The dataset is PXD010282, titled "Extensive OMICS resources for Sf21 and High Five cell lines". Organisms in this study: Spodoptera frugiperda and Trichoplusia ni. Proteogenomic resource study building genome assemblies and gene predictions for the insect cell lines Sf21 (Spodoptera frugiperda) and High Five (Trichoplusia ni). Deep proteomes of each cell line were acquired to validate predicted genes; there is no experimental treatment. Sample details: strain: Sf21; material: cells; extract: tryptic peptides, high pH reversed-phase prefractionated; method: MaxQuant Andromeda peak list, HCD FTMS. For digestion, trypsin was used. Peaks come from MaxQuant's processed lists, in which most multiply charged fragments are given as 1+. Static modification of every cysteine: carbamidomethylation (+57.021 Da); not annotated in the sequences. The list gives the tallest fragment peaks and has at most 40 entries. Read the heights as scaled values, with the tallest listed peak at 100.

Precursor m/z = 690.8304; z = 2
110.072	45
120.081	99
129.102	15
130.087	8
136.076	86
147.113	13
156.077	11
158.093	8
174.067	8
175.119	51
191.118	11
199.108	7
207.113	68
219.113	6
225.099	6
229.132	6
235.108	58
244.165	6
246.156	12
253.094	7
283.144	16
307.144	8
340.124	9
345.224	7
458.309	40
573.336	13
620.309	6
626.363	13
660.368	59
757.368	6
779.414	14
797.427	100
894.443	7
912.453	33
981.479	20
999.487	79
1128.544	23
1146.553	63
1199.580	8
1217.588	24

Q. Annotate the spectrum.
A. 175.119 is y_1+ +R; 246.156 is y_2+ +A; 345.224 is y_3+ +V; 458.309 is y_4+ +L; 573.336 is y_5+ +D; 660.368 is y_6+ +S; 797.427 is y_7+ +H; 912.453 is y_8+ +D; 999.487 is y_9+ +S; 1146.553 is y_10+ +F; 1217.588 is y_11+ +A; 235.108 is b_2+ +YA; 158.093 is y_1-NH3+; 229.132 is y_2-NH3+; 779.414 is y_7-H2O+; 894.443 is y_8-H2O+; 981.479 is y_9-H2O+; 1128.544 is y_10-H2O+; 1199.580 is y_11-H2O+; 207.113 is a_2+; 191.118 is internal AF-CO; 219.113 is internal AF; 225.099 is internal HS; 253.094 is internal DH; 340.124 is internal SDH; 110.072 is imm(H); 120.081 is imm(F); 136.076 is imm(Y)

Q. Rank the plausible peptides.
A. {"YAFSDHSDLVAR": "99%"}